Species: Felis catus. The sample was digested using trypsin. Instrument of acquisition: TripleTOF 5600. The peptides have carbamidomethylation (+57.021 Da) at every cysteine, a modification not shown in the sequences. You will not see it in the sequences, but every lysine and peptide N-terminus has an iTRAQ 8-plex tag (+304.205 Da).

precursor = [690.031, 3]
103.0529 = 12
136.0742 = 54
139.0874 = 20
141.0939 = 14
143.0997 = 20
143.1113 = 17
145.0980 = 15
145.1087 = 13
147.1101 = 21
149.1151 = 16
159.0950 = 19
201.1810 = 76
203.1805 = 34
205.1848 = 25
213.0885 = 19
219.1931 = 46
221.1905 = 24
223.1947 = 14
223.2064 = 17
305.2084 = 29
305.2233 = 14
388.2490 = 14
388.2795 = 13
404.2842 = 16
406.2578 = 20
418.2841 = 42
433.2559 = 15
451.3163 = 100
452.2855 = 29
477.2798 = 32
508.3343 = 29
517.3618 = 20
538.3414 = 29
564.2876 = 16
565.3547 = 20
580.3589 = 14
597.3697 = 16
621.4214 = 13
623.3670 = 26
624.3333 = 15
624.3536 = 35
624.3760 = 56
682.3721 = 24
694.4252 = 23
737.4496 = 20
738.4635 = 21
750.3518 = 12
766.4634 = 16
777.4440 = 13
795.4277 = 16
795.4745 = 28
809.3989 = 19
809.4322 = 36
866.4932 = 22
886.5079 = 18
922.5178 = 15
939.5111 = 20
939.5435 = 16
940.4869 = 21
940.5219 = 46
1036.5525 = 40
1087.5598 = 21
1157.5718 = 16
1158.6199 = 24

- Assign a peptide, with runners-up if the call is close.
  FIEDLNMYEASK
How sure: 99%
Lower-ranked matches: none

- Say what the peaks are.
  136.0742 is immonium Y | 451.3163 is y1 | 452.2855 is b1 | 538.3414 is y2 | 565.3547 is b2 | 809.4322 is b4 | 922.5178 is b5 | 1036.5525 is b6

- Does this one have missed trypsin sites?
  Missed sites: 0.

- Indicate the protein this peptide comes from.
  LIM domain-containing protein 1 (LIMD1, A0ABI8ALB1), residues 14 to 25.

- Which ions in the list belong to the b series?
  b1, b2, b4, b5 and b6.